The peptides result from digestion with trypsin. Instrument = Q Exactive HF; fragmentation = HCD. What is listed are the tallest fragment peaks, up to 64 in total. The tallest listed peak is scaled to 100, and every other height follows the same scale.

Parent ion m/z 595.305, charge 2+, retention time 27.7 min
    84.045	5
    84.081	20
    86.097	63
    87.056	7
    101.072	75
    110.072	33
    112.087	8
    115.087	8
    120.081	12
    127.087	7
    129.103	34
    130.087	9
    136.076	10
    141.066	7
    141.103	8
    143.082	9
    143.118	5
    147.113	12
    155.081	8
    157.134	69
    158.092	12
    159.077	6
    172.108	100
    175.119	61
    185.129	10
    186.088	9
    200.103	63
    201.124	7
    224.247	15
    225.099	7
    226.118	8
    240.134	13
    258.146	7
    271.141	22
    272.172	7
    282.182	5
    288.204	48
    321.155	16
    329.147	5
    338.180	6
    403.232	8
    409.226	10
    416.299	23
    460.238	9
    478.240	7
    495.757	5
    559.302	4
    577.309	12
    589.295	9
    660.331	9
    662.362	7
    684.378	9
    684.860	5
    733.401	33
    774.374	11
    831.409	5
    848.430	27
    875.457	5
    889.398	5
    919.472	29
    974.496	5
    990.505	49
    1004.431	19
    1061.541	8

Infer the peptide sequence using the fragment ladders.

The precursor m/z of 595.305 at charge 2+ translates to a neutral mass of 1188.595 Da.

Stepping through the y ions from the C-terminus, beginning from water plus a proton (19.018):
y1 175.119: +156.101 = R
y2 288.204: +113.085 = L/I
y3 416.299: +128.095 = K
y5 662.362: +246.063 = a gap consistent with D + M
y6 733.401: +71.039 = A
y7 848.430: +115.029 = D
y8 919.472: +71.042 = A
y9 990.505: +71.033 = A
y10 1061.541: +71.036 = A
Interval from the last y ion to the full peptide (MH+): 128.06 = A with the terminal +57.02

From a start of one proton (1.007), the b ions read from the N-terminal end:
b2 200.103: +199.096 = a gap consistent with A + Q
b3 271.141: +71.038 = A

From these steps alone: (cam)-AAAADA<246.063>KLR. L is written for L/I.

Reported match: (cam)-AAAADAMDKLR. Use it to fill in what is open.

246.063 = MD (calculated 246.067)
Total: 1188.592 Da calculated, 1188.595 Da from the precursor.

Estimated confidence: very likely
Fragment assignments: 84.081 imm(K-NH3) | 86.097 imm(L/I) | 101.072 a1 | 112.087 imm(R-NH3) | 115.087 int(AA-CO) | 143.082 int(AA) | 158.092 y1-NH3 | 172.108 a2 | 175.119 y1 | 200.103 b2 | 271.141 b3 | 288.204 y2 | 329.147 int(AAAD) | 416.299 y3 | 460.238 y8++ | 495.757 y9++ | 662.362 y5 | 733.401 y6 | 831.409 y7-NH3 | 848.430 y7 | 919.472 y8 | 990.505 y9 | 1061.541 y10